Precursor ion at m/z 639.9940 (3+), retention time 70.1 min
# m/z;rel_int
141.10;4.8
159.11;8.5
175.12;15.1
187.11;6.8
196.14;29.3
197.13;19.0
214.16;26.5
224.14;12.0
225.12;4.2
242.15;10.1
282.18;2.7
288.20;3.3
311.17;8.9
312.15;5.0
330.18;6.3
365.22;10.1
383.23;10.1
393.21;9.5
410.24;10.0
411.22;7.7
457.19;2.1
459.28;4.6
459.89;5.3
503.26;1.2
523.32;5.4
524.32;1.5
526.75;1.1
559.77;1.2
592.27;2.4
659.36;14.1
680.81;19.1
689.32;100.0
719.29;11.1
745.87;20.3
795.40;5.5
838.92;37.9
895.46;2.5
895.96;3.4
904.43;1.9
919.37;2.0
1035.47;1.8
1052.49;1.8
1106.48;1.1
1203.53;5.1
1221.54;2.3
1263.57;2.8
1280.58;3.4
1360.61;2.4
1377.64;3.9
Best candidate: QLSVIPPMMFDAEQRR
Posterior probability: 99%
Formula: C83H136N24O24S2
Monoisotopic mass: 1916.9601 Da
Precursor error: +0.1 ppm
Matched intensity: 77%
Bond coverage: 11 of 15
Source protein: Nuclear receptor corepressor 1 (Ncor1, Q60974)
Residues: 399-414
Protein's organism: Mus musculus
Order not fixed by the main ion series: M9-D11, A12-E13, Q14-R15
What each peak is: internal SV-CO at 159.11; y1 at 175.12; internal SV at 187.11; a2 at 214.16; b2-H2O at 224.14; b2-NH3 at 225.12; b2 at 242.15; b3-H2O at 311.17; b3-NH3 at 312.15; y5++ at 330.18; b4-H2O at 410.24; b4-NH3 at 411.22; internal PPMM at 457.19; y3 at 459.28; b5-H2O at 523.32; y8++ at 526.75; y9++ at 592.27; y5 at 659.36; y11-NH3++ at 680.81; y11++ at 689.32; internal PPMMFD at 719.29; y12++ at 745.87; y13++ at 795.40; y14++ at 838.92; y15++ at 895.46; y15++ iso1 at 895.96; y7-NH3 at 904.43; y8-NH3 at 1035.47; y8 at 1052.49; y10-NH3 at 1263.57; y10 at 1280.58; y11-NH3 at 1360.61; y11 at 1377.64

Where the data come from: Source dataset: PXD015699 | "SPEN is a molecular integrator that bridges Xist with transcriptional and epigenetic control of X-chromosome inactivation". Origin (species): Mus musculus. Conditions of this sample: material: nuclear extract; extract: GFP-trap immunoprecipitate. Peptides were produced with trypsin as the protease. The measurements used Q Exactive HF-X as the mass spectrometer and HCD for fragmentation.